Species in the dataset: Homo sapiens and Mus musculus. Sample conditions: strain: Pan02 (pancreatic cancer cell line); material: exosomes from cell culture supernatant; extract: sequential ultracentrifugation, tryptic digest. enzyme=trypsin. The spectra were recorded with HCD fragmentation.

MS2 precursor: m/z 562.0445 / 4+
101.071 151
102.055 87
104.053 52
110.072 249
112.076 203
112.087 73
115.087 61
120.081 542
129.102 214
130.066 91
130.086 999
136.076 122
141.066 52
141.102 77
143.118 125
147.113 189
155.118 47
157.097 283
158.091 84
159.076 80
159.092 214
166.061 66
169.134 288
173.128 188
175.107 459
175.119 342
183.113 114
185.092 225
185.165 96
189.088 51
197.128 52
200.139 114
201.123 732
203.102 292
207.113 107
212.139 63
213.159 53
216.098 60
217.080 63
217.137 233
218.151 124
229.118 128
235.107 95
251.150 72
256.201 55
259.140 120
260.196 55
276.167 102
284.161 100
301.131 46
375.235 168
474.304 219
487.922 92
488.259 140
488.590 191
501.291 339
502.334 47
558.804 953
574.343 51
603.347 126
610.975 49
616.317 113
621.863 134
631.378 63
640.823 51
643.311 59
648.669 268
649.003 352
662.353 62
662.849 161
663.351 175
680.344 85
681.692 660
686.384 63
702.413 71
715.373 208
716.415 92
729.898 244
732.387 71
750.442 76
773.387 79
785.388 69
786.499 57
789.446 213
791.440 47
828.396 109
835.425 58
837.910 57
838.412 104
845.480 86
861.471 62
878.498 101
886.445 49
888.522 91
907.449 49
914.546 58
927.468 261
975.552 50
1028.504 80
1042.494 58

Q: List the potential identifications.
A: {"TTVLREWQDDRELEVVTR": "99%"}

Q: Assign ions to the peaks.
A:
558.804 → y9++
681.692 → y16+++
175.107 → a2
649.003 → y15+++ isotope
175.119 → y1
501.291 → y8++
203.102 → b2
648.669 → y15+++
185.092 → b2-H2O
474.304 → y4
159.092 → Imm-W
715.373 → y17+++
375.235 → y3
101.071 → Imm-Q
603.347 → y5
259.140 → y2-NH3
616.317 → y10++
838.412 → y13++ isotope
276.167 → y2
284.161 → b3-H2O
102.055 → Imm-E
845.480 → y7
680.344 → y11++
158.091 → y1-NH3
773.387 → y12++
112.087 → Imm-R-NH3
837.910 → y13++
610.975 → y14+++
907.449 → y14-NH3++

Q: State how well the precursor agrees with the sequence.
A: Calculated m/z: 562.0447; error: -0.4 ppm.

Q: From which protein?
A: Urokinase plasminogen activator surface receptor (Plaur, P35456, Mus musculus), residues 49 to 66.

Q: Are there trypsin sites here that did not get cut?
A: 2; cleavage was missed after R5 and R11.

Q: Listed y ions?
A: y1, y2, y3, y4, y5, y7, y8, y9, y10, y11, y12, y13, y14, y15, y16 and y17.